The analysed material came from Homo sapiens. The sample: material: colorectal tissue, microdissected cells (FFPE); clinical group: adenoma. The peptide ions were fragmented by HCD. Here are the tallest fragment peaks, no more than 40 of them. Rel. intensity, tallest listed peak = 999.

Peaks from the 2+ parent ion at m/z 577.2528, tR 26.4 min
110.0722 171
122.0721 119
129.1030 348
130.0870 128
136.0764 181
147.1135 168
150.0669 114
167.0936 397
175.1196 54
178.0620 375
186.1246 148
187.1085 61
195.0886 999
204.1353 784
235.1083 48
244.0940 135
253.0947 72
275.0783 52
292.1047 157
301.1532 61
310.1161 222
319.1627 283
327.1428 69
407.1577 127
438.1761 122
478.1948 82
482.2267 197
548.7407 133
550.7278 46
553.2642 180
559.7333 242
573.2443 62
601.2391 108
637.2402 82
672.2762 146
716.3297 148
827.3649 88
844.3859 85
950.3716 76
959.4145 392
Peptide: GHDQYAYDGK, 0.85; GHN[+0.9840]QYAYDGK, 0.05
Monoisotopic mass: 1152.4836 Da | Mass error: +6.4 ppm | Neutral mass: 1152.491 Da | Residues whose order the peaks leave open: none
Annotation (best match): y1+ = 147.1135, y2+ = 204.1353, y3+ = 319.1627, y4+ = 482.2267, y5+ = 553.2642, y6+ = 716.3297, y7+ = 844.3859, y8+ = 959.4145, y9++ = 548.7407, b2+ = 195.0886, b3+ = 310.1161, b4+ = 438.1761, b5+ = 601.2391, b6+ = 672.2762, b8+ = 950.3716, y1-H2O+ = 129.1030, y1-NH3+ = 130.0870, y2-H2O+ = 186.1246, y2-NH3+ = 187.1085, y3-H2O+ = 301.1532, y7-NH3+ = 827.3649, b3-H2O+ = 292.1047, a2+ = 167.0936, a5+ = 573.2443, int(YA) = 235.1083, int(DQ) = 244.0940, int(HD) = 253.0947, int(DQY) = 407.1577, int(DQYA) = 478.1948, immonium H = 110.0722, immonium Y = 136.0764